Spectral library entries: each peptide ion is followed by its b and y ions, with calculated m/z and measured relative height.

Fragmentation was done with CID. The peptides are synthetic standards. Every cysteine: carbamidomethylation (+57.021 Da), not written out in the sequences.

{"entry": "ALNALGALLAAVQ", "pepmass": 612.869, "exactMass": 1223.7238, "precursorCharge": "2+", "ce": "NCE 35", "peaks": [[185.128,0.9,"b2"],[246.145,24.0,"y2"],[299.171,7.3,"b3"],[317.182,15.3,"y3"],[370.208,26.4,"b4"],[388.219,51.3,"y4"],[483.293,64.8,"b5"],[501.303,67.1,"y5"],[540.314,47.7,"b6"],[685.424,8.7,"y7"],[724.435,44.9,"b8"],[742.446,47.8,"y8"],[837.519,68.7,"b9"],[855.530,27.4,"y9"],[908.556,51.2,"b10"],[926.567,5.5,"y10"],[979.594,43.9,"b11"],[1040.610,0.9,"y11"],[1078.662,100.0,"b12"]]}

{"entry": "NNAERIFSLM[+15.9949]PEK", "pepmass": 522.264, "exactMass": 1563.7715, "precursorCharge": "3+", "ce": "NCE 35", "peaks": [[147.113,0.2,"y1"],[187.108,1.2,"y3++"],[229.093,10.4,"b2"],[260.625,0.6,"y4++"],[276.155,1.1,"y2"],[293.141,0.9,"b5++"],[300.130,6.3,"b3"],[317.167,1.6,"y5++"],[349.683,2.9,"b6++"],[360.683,3.4,"y6++"],[373.208,9.3,"y3"],[423.217,6.7,"b7++"],[429.173,3.0,"b4"],[434.218,6.6,"y7++"],[466.733,3.2,"b8++"],[490.760,3.0,"y8++"],[568.810,6.1,"y9++"],[585.274,2.7,"b5"],[596.793,5.8,"b10++"],[633.328,41.6,"y5"],[633.332,41.6,"y10++"],[645.319,0.6,"b11++"],[668.850,100.0,"y11++"],[698.358,5.5,"b6"],[709.840,3.3,"b12++"],[720.360,24.6,"y6"],[725.872,10.8,"y12++"],[845.426,1.4,"b7"],[867.428,7.3,"y7"],[932.458,0.5,"b8"],[980.512,0.2,"y8"],[1045.542,0.2,"b9"],[1192.578,0.1,"b10"]]}

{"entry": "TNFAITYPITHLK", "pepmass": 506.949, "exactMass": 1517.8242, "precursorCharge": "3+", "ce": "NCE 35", "peaks": [[147.113,0.1,"y1"],[199.132,1.1,"y3++"],[216.098,9.3,"b2"],[249.655,0.1,"y4++"],[260.197,0.5,"y2"],[306.197,0.1,"y5++"],[354.724,17.3,"y6++"],[363.166,3.6,"b3"],[397.256,3.5,"y3"],[434.203,1.4,"b4"],[436.255,5.4,"y7++"],[486.779,8.3,"y8++"],[498.303,3.0,"y4"],[543.321,26.1,"y9++"],[547.287,1.3,"b5"],[578.840,15.7,"y10++"],[611.388,2.2,"y5"],[630.325,4.2,"b11++"],[648.335,2.2,"b6"],[652.374,100.0,"y11++"],[686.867,0.3,"b12++"],[708.440,16.5,"y6"],[709.396,11.1,"y12++"],[811.398,1.5,"b7"],[871.504,2.1,"y7"],[908.451,0.2,"b8"],[972.551,1.5,"y8"],[1021.535,0.1,"b9"],[1085.635,0.2,"y9"],[1156.672,0.1,"y10"],[1259.642,0.1,"b11"]]}

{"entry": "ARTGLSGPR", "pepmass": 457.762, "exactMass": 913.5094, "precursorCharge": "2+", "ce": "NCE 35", "peaks": [[175.119,58.0,"y1"],[193.611,3.2,"b4++"],[228.146,14.8,"b2"],[250.153,1.8,"b5++"],[265.158,3.0,"y5++"],[272.172,64.7,"y2"],[293.669,8.3,"y6++"],[329.193,60.9,"y3"],[344.193,23.2,"y7++"],[370.706,13.5,"b8++"],[386.215,49.0,"b4"],[416.225,61.8,"y4"],[422.243,68.0,"y8++"],[499.299,28.1,"b5"],[529.309,25.5,"y5"],[586.331,71.2,"y6"],[643.352,74.0,"b7"],[687.378,100.0,"y7"],[740.405,26.2,"b8"],[843.480,1.4,"y8"]]}

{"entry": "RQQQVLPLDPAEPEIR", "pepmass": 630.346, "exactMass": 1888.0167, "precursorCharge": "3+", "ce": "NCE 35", "peaks": [[207.116,0.4,"b3++"],[209.126,0.6,"y3++"],[257.653,3.4,"y4++"],[271.146,2.3,"b4++"],[285.167,2.2,"b2"],[288.203,6.2,"y2"],[320.680,12.0,"b5++"],[322.174,0.9,"y5++"],[377.222,21.2,"b6++"],[406.219,55.4,"y7++"],[413.226,4.2,"b3"],[417.246,5.6,"y3"],[425.748,9.4,"b7++"],[463.733,14.3,"y8++"],[482.290,18.0,"b8++"],[514.298,25.7,"y4"],[520.275,4.7,"y9++"],[539.804,33.9,"b9++"],[541.284,19.5,"b4"],[568.801,100.0,"y10++"],[588.330,9.6,"b10++"],[625.343,0.4,"y11++"],[640.353,23.8,"b5"],[643.341,10.8,"y5"],[674.877,2.9,"y12++"],[688.370,38.5,"b12++"],[714.378,6.3,"y6"],[738.906,1.9,"y13++"],[753.437,79.3,"b6"],[801.418,3.0,"b14++"],[811.431,60.1,"y7"],[850.489,1.7,"b7"],[857.960,11.3,"b15++"],[926.458,16.8,"y8"],[963.573,7.4,"b8"],[1039.542,3.8,"y9"],[1078.600,23.1,"b9"],[1136.595,29.0,"y10"],[1175.653,0.4,"b10"],[1246.690,0.4,"b11"],[1249.679,0.5,"y11"],[1348.747,0.2,"y12"]]}

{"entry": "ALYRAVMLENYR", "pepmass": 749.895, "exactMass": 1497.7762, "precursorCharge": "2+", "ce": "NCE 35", "peaks": [[338.182,13.8,"y2"],[348.192,2.8,"b3"],[403.223,1.5,"b7++"],[413.200,0.9,"y6++"],[452.225,70.1,"y3"],[498.253,0.8,"y8++"],[504.293,31.7,"b4"],[524.286,1.5,"b9++"],[575.330,10.3,"b5"],[576.303,13.7,"y9++"],[581.268,28.5,"y4"],[581.308,28.5,"b10++"],[657.835,28.0,"y10++"],[662.840,4.1,"b11++"],[674.398,30.6,"b6"],[694.352,41.3,"y5"],[714.377,6.1,"y11++"],[805.439,38.0,"b7"],[825.392,73.9,"y6"],[918.523,40.3,"b8"],[924.461,55.7,"y7"],[995.498,99.5,"y8"],[1047.566,100.0,"b9"],[1151.599,1.0,"y9"],[1161.609,36.1,"b10"],[1314.662,0.2,"y10"],[1324.672,23.2,"b11"]]}

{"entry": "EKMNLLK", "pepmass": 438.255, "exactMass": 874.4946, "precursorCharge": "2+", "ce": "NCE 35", "peaks": [[147.113,38.2,"y1"],[244.166,8.2,"y4++"],[252.118,1.1,"b4++"],[258.145,9.0,"b2"],[260.197,36.9,"y2"],[308.660,3.6,"b5++"],[365.202,7.8,"b6++"],[373.733,98.0,"y6++"],[389.185,17.7,"b3"],[487.324,29.4,"y4"],[503.228,8.9,"b4"],[616.312,52.7,"b5"],[618.364,100.0,"y5"],[729.396,33.7,"b6"],[746.459,30.2,"y6"]]}

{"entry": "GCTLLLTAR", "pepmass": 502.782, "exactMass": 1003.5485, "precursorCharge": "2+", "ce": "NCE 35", "peaks": [[175.119,6.6,"y1"],[218.059,26.3,"b2"],[246.156,34.4,"y2"],[287.190,0.4,"y5++"],[319.107,18.0,"b3"],[347.204,90.5,"y3"],[394.255,13.1,"y7++"],[432.191,32.5,"b4"],[460.288,100.0,"y4"],[474.271,7.4,"y8++"],[545.275,65.0,"b5"],[573.372,75.4,"y5"],[658.359,72.8,"b6"],[686.456,38.8,"y6"],[759.407,27.5,"b7"],[787.504,76.8,"y7"],[830.444,8.8,"b8"]]}

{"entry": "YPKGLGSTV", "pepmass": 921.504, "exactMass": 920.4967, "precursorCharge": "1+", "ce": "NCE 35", "peaks": [[261.123,0.5,"b2"],[306.166,0.1,"y3"],[363.187,0.6,"y4"],[389.218,13.5,"b3"],[446.240,4.8,"b4"],[476.271,0.9,"y5"],[533.293,8.4,"y6"],[559.324,17.9,"b5"],[616.345,13.4,"b6"],[661.388,100.0,"y7"],[703.377,24.1,"b7"],[758.441,15.4,"y8"],[804.425,34.5,"b8"]]}

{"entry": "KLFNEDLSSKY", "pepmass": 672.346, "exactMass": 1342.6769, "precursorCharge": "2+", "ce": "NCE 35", "peaks": [[242.186,4.7,"b2"],[299.166,0.4,"y5++"],[310.176,14.0,"y2"],[374.187,0.7,"b6++"],[389.255,8.5,"b3"],[397.208,14.3,"y3"],[421.201,0.6,"y7++"],[474.245,1.5,"b8++"],[478.222,0.3,"y8++"],[484.240,21.8,"y4"],[503.298,5.1,"b4"],[517.761,3.4,"b9++"],[551.756,2.9,"y9++"],[581.809,32.3,"b10++"],[597.324,61.4,"y5"],[608.298,4.9,"y10++"],[632.340,18.3,"b5"],[712.351,20.4,"y6"],[747.367,69.9,"b6"],[841.394,10.8,"y7"],[860.451,48.8,"b7"],[947.483,53.9,"b8"],[955.437,23.1,"y8"],[1034.515,100.0,"b9"],[1102.505,54.5,"y9"],[1162.610,18.8,"b10"],[1215.589,40.5,"y10"]]}

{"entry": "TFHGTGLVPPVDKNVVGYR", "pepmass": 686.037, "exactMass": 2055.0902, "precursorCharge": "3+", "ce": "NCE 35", "peaks": [[198.106,0.3,"y3++"],[222.106,0.7,"b4++"],[249.123,2.2,"b2"],[297.174,1.7,"y5++"],[301.140,1.6,"b6++"],[338.182,1.6,"y2"],[354.195,1.3,"y6++"],[386.182,11.7,"b3"],[395.204,5.9,"y3"],[407.216,1.5,"b8++"],[418.243,11.9,"y7++"],[443.204,6.1,"b4"],[475.756,3.5,"y8++"],[494.272,10.4,"y4"],[504.269,2.4,"b10++"],[525.291,4.3,"y9++"],[544.251,9.2,"b5"],[573.817,14.7,"y10++"],[593.341,16.9,"y5"],[601.273,9.6,"b6"],[611.317,11.5,"b12++"],[622.343,100.0,"y11++"],[671.878,48.0,"y12++"],[675.364,34.3,"b13++"],[707.383,18.8,"y6"],[714.357,13.5,"b7"],[728.420,9.4,"y13++"],[732.386,7.0,"b14++"],[756.930,21.2,"y14++"],[781.920,7.3,"b15++"],[807.454,29.8,"y15++"],[813.425,65.0,"b8"],[831.454,6.9,"b16++"],[835.965,96.6,"y16++"],[859.965,7.2,"b17++"],[904.494,37.3,"y17++"],[910.478,9.8,"b9"],[941.497,11.3,"b18++"],[950.505,9.6,"y8"],[1007.531,1.4,"b10"],[1049.574,4.4,"y9"],[1106.599,1.9,"b11"],[1146.627,9.8,"y10"],[1221.626,3.6,"b12"],[1243.679,11.3,"y11"],[1342.748,0.4,"y12"],[1349.721,0.2,"b13"],[1512.853,0.3,"y14"]]}

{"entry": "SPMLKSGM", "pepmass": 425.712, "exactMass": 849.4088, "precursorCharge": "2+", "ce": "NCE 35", "peaks": [[150.058,4.2,"y1"],[185.092,18.8,"b2"],[207.080,1.0,"y2"],[268.149,0.4,"y5++"],[279.159,0.4,"b5++"],[294.112,4.4,"y3"],[316.133,7.2,"b3"],[333.669,58.2,"y6++"],[351.186,2.1,"b7++"],[382.196,100.0,"y7++"],[422.207,0.1,"y4"],[429.217,1.0,"b4"],[535.291,53.2,"y5"],[644.344,1.3,"b6"],[666.331,66.6,"y6"],[701.365,4.3,"b7"],[763.384,1.0,"y7"]]}

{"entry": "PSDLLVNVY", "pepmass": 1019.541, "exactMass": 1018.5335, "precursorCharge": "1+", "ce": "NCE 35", "peaks": [[300.119,3.2,"b3"],[395.193,1.5,"y3"],[413.203,6.2,"b4"],[494.261,4.1,"y4"],[526.287,18.0,"b5"],[607.345,7.1,"y5"],[625.356,36.1,"b6"],[720.429,0.8,"y6"],[739.398,22.2,"b7"],[835.456,0.2,"y7"],[838.467,100.0,"b8"],[922.488,0.1,"y8"]]}